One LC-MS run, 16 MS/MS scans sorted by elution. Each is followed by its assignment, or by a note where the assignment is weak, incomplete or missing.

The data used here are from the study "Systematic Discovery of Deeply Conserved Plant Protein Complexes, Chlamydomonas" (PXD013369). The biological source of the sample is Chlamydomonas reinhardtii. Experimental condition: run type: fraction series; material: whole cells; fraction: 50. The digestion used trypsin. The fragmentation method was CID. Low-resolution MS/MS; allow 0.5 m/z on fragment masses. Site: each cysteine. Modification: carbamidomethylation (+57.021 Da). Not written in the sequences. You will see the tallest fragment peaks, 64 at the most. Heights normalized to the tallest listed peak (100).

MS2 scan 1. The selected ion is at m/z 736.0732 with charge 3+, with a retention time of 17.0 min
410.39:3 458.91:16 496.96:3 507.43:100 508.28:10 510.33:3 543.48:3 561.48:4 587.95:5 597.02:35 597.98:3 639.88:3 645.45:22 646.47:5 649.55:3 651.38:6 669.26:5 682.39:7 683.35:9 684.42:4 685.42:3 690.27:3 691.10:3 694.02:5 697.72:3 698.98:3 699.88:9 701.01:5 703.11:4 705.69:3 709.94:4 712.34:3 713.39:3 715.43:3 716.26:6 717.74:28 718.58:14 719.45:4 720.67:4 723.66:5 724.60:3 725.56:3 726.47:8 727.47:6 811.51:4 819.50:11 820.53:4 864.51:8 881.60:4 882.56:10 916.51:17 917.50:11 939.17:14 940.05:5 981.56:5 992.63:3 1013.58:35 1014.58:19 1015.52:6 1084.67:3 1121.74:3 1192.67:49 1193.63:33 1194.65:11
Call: AEKPQEKPAAAAPPPAPAPAPAK via the M+1 peak (fairly confident, 90%)
Explained intensity: 63%
From protein: CBM20 domain-containing protein (CHLRE_09g394621v5, A0A2K3DEH1)
Ions assigned:
651.38: y7
819.50: y9 +PA
916.51: y10 +P
458.91: y10++
1013.58: y11 +P
507.43: y11++
1084.67: y12 +A
649.55: y15++ +AAA
939.17: y20++
683.35: b6
811.51: b7 +K
1121.74: b11
561.48: b11++
1192.67: b12 +A
597.02: b12++
645.45: b13++ +P
694.02: b14++ +P
684.42: b6 13C
820.53: y9 13C
917.50: y10 13C
1014.58: y11 13C
1193.63: b12 13C

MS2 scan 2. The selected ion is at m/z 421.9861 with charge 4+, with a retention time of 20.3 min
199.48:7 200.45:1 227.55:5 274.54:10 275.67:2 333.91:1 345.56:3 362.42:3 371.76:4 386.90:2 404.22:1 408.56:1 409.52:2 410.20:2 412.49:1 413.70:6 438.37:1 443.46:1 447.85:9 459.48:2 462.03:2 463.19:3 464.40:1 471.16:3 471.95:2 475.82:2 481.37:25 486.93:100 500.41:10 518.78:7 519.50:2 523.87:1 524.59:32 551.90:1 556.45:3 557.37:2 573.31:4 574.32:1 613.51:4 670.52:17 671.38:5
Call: LLAFHAHHAINNAVR via the M+1 peak (confident, 99%)
Explained intensity: 60%
From protein: HNH nuclease domain-containing protein (CHLRE_09g403900v5, A8J1M7)
Ions assigned:
274.54: y2 +VR
345.56: y3 +A
486.93: y13+++
524.59: y14+++ +L
227.55: b2 +LL
670.52: b12++
199.48: a2

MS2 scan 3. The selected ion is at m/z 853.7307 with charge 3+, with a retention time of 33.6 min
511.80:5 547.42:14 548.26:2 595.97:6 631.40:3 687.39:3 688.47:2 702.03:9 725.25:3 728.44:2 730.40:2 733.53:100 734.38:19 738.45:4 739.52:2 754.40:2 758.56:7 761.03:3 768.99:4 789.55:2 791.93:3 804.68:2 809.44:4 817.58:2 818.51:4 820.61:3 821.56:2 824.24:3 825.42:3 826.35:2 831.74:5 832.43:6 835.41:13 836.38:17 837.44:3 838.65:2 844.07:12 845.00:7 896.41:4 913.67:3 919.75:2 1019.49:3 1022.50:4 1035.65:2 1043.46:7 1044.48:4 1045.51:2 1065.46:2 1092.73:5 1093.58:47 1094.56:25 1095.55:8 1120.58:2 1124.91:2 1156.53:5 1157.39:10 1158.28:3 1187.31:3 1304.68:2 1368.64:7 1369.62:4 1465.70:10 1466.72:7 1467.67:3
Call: GKGERPEHMAPPDIFYNEDEAR via the M+1 peak (confident, 98%)
Explained intensity: 63%
From protein: 18S rRNA (Guanine-N(7))-methyltransferase (CHLRE_09g398104v5, A0A2K3DES7)
Ions assigned:
896.41: y7
1043.46: y8 +F
1156.53: y9 +I
1368.64: y11 +PD
1465.70: y12 +P
733.53: y12++
768.99: y13++ +A
1187.31: y20++
754.40: b7
1022.50: b9 +HM
511.80: b9++
1093.58: b10 +A
547.42: b10++
595.97: b11++ +P
702.03: b13++ +PD
758.56: b14++ +I
913.67: b16++ +FY
1092.73: b19++ +NED
1157.39: b20++ +E
1044.48: y8 13C
1094.56: b10 13C
1369.62: y11 13C
1466.72: y12 13C

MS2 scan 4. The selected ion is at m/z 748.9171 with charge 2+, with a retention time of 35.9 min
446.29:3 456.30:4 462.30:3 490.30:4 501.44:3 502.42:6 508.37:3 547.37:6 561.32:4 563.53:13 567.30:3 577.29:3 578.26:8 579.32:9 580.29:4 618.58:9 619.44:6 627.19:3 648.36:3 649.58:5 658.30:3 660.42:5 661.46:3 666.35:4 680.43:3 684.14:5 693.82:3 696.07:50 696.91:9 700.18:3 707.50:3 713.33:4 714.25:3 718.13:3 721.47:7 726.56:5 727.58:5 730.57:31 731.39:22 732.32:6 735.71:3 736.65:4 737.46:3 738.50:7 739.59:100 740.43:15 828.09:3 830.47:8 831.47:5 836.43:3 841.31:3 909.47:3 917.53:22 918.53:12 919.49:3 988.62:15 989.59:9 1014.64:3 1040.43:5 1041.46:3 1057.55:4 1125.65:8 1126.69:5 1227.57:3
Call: ELQHASGLLTTGLR via the M+1 peak (confident, 99%)
Explained intensity: 49%
From protein: Thioredoxin domain-containing protein (CHLRE_06g282651v5, A0A2K3DPS9)
Ions assigned:
446.29: y4
547.37: y5 +T
660.42: y6 +L
830.47: y8 +GL
917.53: y9 +S
988.62: y10 +A
1125.65: y11 +H
563.53: y11++
508.37: b4
579.32: b5 +A
666.35: b6 +S
836.43: b8 +GL
618.58: y12-H2O++
490.30: b4-H2O
561.32: b5-H2O
648.36: b6-H2O
739.59: precursor-H2O++
580.29: b5 13C
831.47: y8 13C
918.53: y9 13C
989.59: y10 13C
1126.69: y11 13C

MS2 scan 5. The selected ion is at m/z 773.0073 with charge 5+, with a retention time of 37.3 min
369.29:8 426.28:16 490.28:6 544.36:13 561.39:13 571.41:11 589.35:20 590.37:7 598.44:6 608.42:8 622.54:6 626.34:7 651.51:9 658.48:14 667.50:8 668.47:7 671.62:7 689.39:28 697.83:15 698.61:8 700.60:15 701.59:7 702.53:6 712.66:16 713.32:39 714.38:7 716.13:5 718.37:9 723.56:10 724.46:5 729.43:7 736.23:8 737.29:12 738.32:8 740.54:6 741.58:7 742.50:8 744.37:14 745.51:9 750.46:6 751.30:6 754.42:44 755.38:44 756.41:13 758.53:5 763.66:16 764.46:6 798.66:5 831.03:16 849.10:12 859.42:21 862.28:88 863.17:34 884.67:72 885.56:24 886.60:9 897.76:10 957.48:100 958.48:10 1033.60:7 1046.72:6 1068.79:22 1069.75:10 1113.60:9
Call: AREHVIEAHAADVPAEAPAEAPGVKPPPPEGVELPPGR via the M+3 peak (fairly confident, 90%)
Explained intensity: 28%
From protein: C2H2-type domain-containing protein (CHLRE_03g152150v5, A8J2L0)
Ions assigned:
426.28: y4
862.28: y17++
897.76: y18++ +A
697.83: y21+++ +PAE
700.60: b13++
849.10: b16++ +PAE
884.67: b17++ +A
1068.79: b21++
750.46: y7-NH3
689.39: b6-NH3 or b20+++

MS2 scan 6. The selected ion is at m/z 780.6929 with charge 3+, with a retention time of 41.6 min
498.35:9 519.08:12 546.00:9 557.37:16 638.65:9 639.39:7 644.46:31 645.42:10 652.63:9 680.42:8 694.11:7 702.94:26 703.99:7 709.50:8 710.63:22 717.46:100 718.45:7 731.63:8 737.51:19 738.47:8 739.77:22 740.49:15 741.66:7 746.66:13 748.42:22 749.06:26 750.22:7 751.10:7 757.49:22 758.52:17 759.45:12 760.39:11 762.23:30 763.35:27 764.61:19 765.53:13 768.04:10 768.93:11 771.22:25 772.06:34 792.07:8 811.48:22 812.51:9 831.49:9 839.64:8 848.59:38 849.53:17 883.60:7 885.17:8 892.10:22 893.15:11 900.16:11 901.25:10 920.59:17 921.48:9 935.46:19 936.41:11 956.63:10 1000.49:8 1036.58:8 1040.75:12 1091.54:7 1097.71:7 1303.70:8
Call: GAADIIHCHDWQSAPVAYGDR via the M+1 peak (fairly confident, 90%)
Explained intensity: 17%
From protein: starch synthase (CHLRE_13g579598v5, A0A2K3D094)
Ions assigned:
680.42: y6
848.59: y8 +AP
935.46: y9 +S
900.16: y15++
956.63: y16++ +I
546.00: b10++
702.94: b12++ +WQ
746.66: b13++ +S
831.49: y14++ or y8-NH3
849.53: y8 13C
936.41: y9 13C

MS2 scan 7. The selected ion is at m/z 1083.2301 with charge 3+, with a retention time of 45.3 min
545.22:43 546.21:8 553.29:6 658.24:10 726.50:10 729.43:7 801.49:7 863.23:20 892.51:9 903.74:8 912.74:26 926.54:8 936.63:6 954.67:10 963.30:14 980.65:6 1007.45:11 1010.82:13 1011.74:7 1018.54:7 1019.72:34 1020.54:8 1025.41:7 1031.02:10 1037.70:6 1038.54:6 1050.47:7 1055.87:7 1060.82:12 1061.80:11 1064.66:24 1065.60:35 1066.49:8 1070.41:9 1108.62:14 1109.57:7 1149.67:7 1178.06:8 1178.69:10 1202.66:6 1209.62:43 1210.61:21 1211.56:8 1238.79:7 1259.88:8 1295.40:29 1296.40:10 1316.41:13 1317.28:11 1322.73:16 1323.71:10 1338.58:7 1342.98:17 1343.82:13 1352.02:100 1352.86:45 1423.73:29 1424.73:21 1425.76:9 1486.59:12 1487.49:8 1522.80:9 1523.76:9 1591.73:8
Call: TGTLKDGKPVQLTAGQEVTITTDYALPGDEK via the M+1 peak (confident, 98%)
Explained intensity: 64%
From protein: Pyruvate kinase (CHLRE_12g533550v5, A8IVR6)
Ions assigned:
545.22: y5
658.24: y6 +L
729.43: y7 +A
892.51: y8 +Y
1007.45: y9 +D
1209.62: y11 +TT
1322.73: y12 +I
1423.73: y13 +T
1522.80: y14 +V
954.67: y18++
1316.41: y25++
801.49: b8
1238.79: b12
863.23: b17++
912.74: b18++ +V
963.30: b19++ +T
1019.72: b20++ +I
1070.41: b21++ +T
1178.06: b23++ +TD
1259.88: b24++ +Y
1295.40: b25++ +A
1352.02: b26++ +L
1486.59: b29++ +PGD
980.65: b10-NH3
903.74: b18-H2O++
1010.82: b20-H2O++
1342.98: b26-H2O++
1108.62: y10 or b11-NH3
546.21: y5 13C
1210.61: y11 13C
1323.71: y12 13C
1424.73: y13 13C
1523.76: y14 13C

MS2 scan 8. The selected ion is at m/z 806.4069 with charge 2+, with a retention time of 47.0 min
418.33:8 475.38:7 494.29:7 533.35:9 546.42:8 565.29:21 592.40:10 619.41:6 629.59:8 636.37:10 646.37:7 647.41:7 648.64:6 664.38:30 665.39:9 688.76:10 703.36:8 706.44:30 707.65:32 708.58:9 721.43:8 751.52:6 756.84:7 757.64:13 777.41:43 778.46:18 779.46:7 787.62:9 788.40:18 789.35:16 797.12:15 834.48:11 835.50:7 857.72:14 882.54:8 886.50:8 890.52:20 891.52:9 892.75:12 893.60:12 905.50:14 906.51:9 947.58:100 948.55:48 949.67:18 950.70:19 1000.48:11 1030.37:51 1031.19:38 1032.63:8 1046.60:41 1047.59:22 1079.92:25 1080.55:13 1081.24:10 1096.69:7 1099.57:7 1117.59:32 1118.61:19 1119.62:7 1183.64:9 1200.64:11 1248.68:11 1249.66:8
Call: YGAAMAVGLACAGTGLK via the M+1 peak (confident, 99%)
Explained intensity: 57%
From protein: 26S proteasome non-ATPase regulatory subunit 1 homolog (CHLRE_17g727950v5, A0A2K3CQS9)
Ions assigned:
418.33: y4
475.38: y5 +G
546.42: y6 +A
706.44: y7 +C
777.41: y8 +A
890.52: y9 +L
947.58: y10 +G
1046.60: y11 +V
1117.59: y12 +A
1248.68: y13 +M
494.29: b5
565.29: b6 +A
664.38: b7 +V
721.43: b8 +G
834.48: b9 +L
905.50: b10 +A
1099.57: y12-H2O
646.37: b7-H2O
647.41: b7-NH3
703.36: b8-H2O
636.37: a7
797.12: precursor-H2O++
665.39: b7 13C
778.46: y8 13C
835.50: b9 13C
891.52: y9 13C
906.51: b10 13C
948.55: y10 13C
1047.59: y11 13C
1118.61: y12 13C
1249.66: y13 13C

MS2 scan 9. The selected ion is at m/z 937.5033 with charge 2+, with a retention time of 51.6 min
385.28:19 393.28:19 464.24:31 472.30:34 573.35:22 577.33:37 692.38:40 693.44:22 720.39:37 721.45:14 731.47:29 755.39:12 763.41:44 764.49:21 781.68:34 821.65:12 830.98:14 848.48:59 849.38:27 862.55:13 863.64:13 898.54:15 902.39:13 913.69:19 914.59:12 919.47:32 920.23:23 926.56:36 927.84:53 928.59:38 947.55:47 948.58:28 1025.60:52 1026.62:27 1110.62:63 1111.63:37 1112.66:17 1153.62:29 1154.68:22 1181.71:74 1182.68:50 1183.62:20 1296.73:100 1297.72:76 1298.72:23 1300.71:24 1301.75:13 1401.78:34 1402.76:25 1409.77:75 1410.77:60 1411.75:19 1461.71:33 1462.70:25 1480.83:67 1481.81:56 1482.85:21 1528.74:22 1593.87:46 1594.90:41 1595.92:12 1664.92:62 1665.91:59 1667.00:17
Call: HAALALDAYVQFTSPIR via the M+1 peak (confident, 99%)
Explained intensity: 78%
Ions assigned:
385.28: y3 +PIR
472.30: y4 +S
573.35: y5 +T
720.39: y6 +F
848.48: y7 +Q
947.55: y8 +V
1110.62: y9 +Y
1181.71: y10 +A
1296.73: y11 +D
1409.77: y12 +L
1480.83: y13 +A
1593.87: y14 +L
1664.92: y15 +A
393.28: b4
464.24: b5 +A
577.33: b6 +L
692.38: b7 +D
763.41: b8 +A
926.56: b9 +Y
1025.60: b10 +V
1153.62: b11 +Q
1300.71: b12 +F
1401.78: b13 +T
898.54: a9
927.84: precursor-H2O++
693.44: b7 13C
721.45: y6 13C
764.49: b8 13C
849.38: y7 13C
948.58: y8 13C
1026.62: b10 13C
1111.63: y9 13C
1154.68: b11 13C
1182.68: y10 13C
1297.72: y11 13C
1301.75: b12 13C
1402.76: b13 13C
1410.77: y12 13C
1481.81: y13 13C
1594.90: y14 13C
1665.91: y15 13C

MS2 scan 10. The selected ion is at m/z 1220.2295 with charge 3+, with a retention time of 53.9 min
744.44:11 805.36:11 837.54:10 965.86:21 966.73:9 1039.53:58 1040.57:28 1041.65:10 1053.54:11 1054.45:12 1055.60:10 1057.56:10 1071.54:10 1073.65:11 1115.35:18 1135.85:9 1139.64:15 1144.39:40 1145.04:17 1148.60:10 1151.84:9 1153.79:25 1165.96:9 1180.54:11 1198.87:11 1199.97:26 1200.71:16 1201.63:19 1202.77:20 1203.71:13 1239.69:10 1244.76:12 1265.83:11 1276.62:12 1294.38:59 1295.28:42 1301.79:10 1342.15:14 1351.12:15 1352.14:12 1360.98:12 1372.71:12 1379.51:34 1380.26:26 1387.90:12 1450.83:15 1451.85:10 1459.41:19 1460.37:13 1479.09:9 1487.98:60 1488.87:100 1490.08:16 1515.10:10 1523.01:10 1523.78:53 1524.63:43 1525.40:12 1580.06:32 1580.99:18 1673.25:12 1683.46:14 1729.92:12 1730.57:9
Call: TVNGQLAGCGIGDQ(deam)PNECLWTFTVPHPDSPDFK (tentative, 45%); else TVNGQLAGCGIGDQPN(deam)ECLWTFTVPHPDSPDFK (doubtful, 30%)
Ions assigned under the best match:
805.36: y7
1039.53: y9 +PH
1239.69: y11 +TV
744.44: y13++ +TF
837.54: y14++ +W
1144.39: y19++
1294.38: y22++ +GDQ(deam)
1351.12: y23++ +I
1379.51: y24++ +G
1523.78: y27++ +AGC
1580.06: y28++ +L
1673.25: y30++ +GQ
1729.92: y31++ +N
1153.79: y31+++
1071.54: b11
1372.71: b14 +GDQ(deam)
1683.46: b31++
1053.54: b11-H2O
1054.45: b11-NH3
1201.63: b22-H2O++
1301.79: b24-H2O++
1487.98: y26++ or y13
1040.57: y9 13C
1055.60: b11-NH3 13C

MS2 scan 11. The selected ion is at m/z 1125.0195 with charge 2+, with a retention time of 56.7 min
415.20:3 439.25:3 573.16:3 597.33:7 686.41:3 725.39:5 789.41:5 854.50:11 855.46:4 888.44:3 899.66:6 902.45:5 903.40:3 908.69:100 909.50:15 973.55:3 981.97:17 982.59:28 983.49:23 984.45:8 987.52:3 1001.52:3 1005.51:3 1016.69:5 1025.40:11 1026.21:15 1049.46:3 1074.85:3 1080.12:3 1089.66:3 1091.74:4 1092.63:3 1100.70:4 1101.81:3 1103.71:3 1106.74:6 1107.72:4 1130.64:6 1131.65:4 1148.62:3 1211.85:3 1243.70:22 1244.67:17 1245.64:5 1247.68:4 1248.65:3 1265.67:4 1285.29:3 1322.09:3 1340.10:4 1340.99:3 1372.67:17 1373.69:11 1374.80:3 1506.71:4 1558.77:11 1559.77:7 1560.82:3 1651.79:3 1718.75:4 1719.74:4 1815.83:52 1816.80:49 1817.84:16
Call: VVSFPCWELFEEQSAEYK via the M+1 peak (confident, 99%)
Explained intensity: 70%
From protein: transketolase (CHLRE_02g080200v5, A8IAN1)
Ions assigned:
439.25: y3 +EYK
597.33: y5 +SA
725.39: y6 +Q
854.50: y7 +E
983.49: y8 +E
1130.64: y9 +F
1243.70: y10 +L
1372.67: y11 +E
1558.77: y12 +W
1718.75: y13 +C
1815.83: y14 +P
908.69: y14++
981.97: y15++ +F
1025.40: y16++ +S
1005.51: b8
1265.67: b10 +LF
1651.79: b13 +EEQ
415.20: b4-H2O
987.52: b8-H2O
1100.70: b9-H2O
1247.68: b10-H2O
1506.71: b12-NH3
855.46: y7 13C
984.45: y8 13C
1101.81: b9-H2O 13C
1131.65: y9 13C
1244.67: y10 13C
1373.69: y11 13C
1559.77: y12 13C
1719.74: y13 13C
1816.80: y14 13C

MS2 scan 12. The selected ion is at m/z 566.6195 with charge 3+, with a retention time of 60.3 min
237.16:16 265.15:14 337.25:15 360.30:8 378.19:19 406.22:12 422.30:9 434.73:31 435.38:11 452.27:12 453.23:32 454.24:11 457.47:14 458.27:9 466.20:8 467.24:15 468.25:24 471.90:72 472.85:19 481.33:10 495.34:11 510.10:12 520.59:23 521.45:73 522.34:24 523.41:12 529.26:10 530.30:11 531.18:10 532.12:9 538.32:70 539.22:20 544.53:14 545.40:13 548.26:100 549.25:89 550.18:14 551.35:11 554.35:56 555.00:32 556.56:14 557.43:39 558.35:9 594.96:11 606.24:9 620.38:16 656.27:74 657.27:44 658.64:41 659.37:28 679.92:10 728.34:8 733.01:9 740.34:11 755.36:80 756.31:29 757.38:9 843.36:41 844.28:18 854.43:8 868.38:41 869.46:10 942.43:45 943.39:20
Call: VDEIAEWVVSTFSSK via the M+1 peak (fairly confident, 90%)
Explained intensity: 33%
Ions assigned:
468.25: y4
656.27: y6 +ST
755.36: y7 +V
378.19: y7++
854.43: y8 +V
843.36: b7
422.30: b7++
942.43: b8 +V
471.90: b8++
521.45: b9++ +V
679.92: b12-H2O++
756.31: y7 13C
844.28: b7 13C
943.39: b8 13C

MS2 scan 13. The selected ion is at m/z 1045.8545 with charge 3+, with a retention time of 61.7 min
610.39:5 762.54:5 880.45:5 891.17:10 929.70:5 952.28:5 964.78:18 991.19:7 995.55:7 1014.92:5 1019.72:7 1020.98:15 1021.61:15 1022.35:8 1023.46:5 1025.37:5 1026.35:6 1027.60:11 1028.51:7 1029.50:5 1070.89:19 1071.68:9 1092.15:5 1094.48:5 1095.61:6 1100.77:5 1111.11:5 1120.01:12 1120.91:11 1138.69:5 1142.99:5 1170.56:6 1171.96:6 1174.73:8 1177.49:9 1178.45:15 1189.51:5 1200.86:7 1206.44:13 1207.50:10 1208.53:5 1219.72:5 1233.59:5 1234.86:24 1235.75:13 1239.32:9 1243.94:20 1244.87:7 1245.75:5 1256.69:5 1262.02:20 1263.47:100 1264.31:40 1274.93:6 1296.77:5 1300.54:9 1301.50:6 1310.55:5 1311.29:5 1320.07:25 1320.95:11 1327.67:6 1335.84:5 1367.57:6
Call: DYSMIGGGDVVIFPAFGATVQELTDFKEK via the M+1 peak (fairly confident, 90%)
Explained intensity: 41%
From protein: 4-hydroxy-3-methylbut-2-enyl diphosphate reductase (CHLRE_08g372950v5, A8JEV9)
Ions assigned:
880.45: y7
891.17: y16++
964.78: y17++ +F
1020.98: y18++ +I
1070.89: y19++ +V
1120.01: y20++ +V
1177.49: y21++ +D
1206.44: y22++ +G
1234.86: y23++ +G
1263.47: y24++ +G
1320.07: y25++ +I
610.39: b5
995.55: b10
1094.48: b11 +V
1189.51: b12-H2O

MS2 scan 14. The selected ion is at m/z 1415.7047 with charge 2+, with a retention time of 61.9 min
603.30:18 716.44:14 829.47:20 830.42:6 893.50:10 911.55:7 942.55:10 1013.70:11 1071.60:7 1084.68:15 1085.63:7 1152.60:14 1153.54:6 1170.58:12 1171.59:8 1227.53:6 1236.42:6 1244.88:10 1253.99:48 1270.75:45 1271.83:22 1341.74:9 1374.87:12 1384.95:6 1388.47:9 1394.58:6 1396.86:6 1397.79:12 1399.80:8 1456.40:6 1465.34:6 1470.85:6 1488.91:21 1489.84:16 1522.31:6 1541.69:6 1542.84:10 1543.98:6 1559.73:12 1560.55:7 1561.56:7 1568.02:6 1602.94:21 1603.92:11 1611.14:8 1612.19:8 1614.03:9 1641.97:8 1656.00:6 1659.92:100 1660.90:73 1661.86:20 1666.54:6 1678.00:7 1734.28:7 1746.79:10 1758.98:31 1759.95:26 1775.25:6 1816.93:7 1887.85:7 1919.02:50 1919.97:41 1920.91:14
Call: YCPIYTLCVGNAFGEAALLLSAGSPGK via the M+1 peak (confident, 99%)
Explained intensity: 79%
From protein: ATP-dependent Clp protease proteolytic subunit (CHLRE_03g204350v5, A8IXD6)
Ions assigned:
603.30: y7
716.44: y8 +L
829.47: y9 +L
942.55: y10 +L
1013.70: y11 +A
1084.68: y12 +A
1270.75: y14 +GE
1488.91: y16 +AF
1602.94: y17 +N
1659.92: y18 +G
1758.98: y19 +V
1919.02: y20 +C
1253.99: y25++
911.55: b7
1071.60: b8 +C
1170.58: b9 +V
1227.53: b10 +G
1341.74: b11 +N
1559.73: b13 +AF
1816.93: b16 +GEA
1887.85: b17 +A
1399.80: y15-H2O
1470.85: y16-H2O
1641.97: y18-H2O
1244.88: y25-H2O++
893.50: b7-H2O
1152.60: b9-H2O
1394.58: b12-H2O
1541.69: b13-H2O
830.42: y9 13C
1085.63: y12 13C
1171.59: b9 13C
1271.83: y14 13C
1489.84: y16 13C
1560.55: b13 13C
1603.92: y17 13C
1660.90: y18 13C
1759.95: y19 13C
1919.97: y20 13C

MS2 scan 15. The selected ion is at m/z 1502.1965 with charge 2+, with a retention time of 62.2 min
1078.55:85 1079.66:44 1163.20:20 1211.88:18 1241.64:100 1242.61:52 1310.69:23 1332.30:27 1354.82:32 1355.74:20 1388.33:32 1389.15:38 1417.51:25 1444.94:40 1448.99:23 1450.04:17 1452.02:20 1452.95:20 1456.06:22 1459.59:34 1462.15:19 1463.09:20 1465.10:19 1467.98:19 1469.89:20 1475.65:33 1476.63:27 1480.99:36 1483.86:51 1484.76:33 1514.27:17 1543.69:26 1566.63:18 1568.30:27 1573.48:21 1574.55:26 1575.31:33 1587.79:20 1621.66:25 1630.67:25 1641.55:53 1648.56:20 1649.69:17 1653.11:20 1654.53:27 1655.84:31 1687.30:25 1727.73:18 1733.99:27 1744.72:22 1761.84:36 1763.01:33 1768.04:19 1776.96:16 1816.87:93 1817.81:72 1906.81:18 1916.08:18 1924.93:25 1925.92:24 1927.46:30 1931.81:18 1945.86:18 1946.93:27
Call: LTDLADDLLSEGEM(ox)EIYGCTTEELIR via the M+1 peak (fairly confident, 90%)
Explained intensity: 39%
From protein: OCRE domain-containing protein (CHLRE_04g221350v5, A0A2K3DUA0)
Ions assigned:
1078.55: y9
1241.64: y10 +Y
1354.82: y11 +I
1483.86: y12 +E
1816.87: y15 +GEM(ox)
1945.86: y16 +E
1761.84: b16
1924.93: b17 +Y
1630.67: y13 or b15-H2O
1079.66: y9 13C
1242.61: y10 13C
1355.74: y11 13C
1484.76: y12 13C
1763.01: b16 13C
1817.81: y15 13C
1925.92: b17 13C

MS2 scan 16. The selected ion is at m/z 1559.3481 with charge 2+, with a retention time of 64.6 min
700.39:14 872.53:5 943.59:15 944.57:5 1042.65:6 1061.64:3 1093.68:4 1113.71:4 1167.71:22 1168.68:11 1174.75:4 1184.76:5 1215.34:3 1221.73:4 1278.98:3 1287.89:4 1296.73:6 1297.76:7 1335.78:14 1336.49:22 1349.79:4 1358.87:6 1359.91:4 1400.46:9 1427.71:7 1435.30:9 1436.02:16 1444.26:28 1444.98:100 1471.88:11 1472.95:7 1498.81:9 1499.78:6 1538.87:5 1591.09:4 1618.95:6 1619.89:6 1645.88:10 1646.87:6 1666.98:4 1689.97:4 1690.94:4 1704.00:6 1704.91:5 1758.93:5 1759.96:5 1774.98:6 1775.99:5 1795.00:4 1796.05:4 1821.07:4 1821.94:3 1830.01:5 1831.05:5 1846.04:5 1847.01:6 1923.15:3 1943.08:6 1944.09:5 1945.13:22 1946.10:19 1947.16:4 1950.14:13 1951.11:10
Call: DVIQNHLLQILALFAMEPPVSLAAEDIR via the M+1 peak (fairly confident, 90%)
Explained intensity: 34%
From protein: Glucose-6-phosphate 1-dehydrogenase (CHLRE_08g378150v5, A0A2K3DHV5)
Ions assigned:
1167.71: y11
1296.73: y12 +E
1427.71: y13 +M
1498.81: y14 +A
1645.88: y15 +F
1758.93: y16 +L
1830.01: y17 +A
1943.08: y18 +L
1061.64: b9
1174.75: b10 +I
1287.89: b11 +L
1358.87: b12 +A
1471.88: b13 +L
1618.95: b14 +F
1689.97: b15 +A
1821.07: b16 +M
1950.14: b17 +E
1168.68: y11 13C
1359.91: b12 13C
1472.95: b13 13C
1499.78: y14 13C
1619.89: b14 13C
1646.87: y15 13C
1690.94: b15 13C
1759.96: y16 13C
1821.94: b16 13C
1831.05: y17 13C
1944.09: y18 13C
1951.11: b17 13C